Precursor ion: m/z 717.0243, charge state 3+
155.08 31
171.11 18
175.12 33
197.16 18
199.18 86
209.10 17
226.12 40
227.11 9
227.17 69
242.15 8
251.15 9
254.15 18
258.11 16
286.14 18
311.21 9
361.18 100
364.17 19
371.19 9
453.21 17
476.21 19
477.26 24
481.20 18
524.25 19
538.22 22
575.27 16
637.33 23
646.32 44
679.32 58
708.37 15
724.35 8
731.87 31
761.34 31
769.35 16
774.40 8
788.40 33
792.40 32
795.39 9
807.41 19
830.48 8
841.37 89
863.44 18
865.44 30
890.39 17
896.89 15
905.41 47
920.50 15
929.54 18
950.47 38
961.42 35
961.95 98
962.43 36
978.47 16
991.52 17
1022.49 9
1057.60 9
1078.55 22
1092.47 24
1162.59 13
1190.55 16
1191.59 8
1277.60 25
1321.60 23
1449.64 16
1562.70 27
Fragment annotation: nothing assigned
Top candidate: not identified

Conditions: The protease here was trypsin. The instrument was Q Exactive Plus.